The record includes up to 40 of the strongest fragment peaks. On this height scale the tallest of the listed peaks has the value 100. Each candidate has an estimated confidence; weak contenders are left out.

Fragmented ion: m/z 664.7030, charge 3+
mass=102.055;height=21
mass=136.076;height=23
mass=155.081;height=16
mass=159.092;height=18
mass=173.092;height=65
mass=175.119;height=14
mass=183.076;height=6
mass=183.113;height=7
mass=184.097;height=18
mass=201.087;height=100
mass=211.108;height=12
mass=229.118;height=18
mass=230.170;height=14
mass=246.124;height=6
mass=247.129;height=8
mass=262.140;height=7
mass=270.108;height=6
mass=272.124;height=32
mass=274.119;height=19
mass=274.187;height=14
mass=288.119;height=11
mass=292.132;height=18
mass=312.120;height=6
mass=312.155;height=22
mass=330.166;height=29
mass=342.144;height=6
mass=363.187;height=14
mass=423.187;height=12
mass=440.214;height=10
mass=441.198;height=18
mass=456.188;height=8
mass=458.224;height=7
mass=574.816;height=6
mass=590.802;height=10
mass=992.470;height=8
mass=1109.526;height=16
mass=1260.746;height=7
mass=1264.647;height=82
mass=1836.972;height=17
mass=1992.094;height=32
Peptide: (tmt)-NIC(cam)DTK(tmt)LESIGQR, probability 60%
Measured neutral mass: 1991.087 Da
Ions assigned: precursor at 1992.09; imm. E at 102.06; y1 at 175.12; intact tag at 230.17; y9 at 1260.75

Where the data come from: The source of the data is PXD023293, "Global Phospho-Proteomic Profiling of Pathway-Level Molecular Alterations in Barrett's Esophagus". The sample comes from Homo sapiens. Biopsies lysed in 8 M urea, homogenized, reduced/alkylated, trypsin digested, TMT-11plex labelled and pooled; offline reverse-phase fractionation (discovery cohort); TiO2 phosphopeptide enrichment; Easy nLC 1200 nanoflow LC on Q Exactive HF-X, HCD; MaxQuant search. Conditions of this sample: material: esophageal biopsy; multiplexed: Barrett's esophagus, paired adjacent normal and non-Barrett's control biopsies. The digestion used trypsin. The peptides were measured on Q Exactive HF-X. Fragment peaks have been charge-reduced to 1+ wherever their charge could be determined.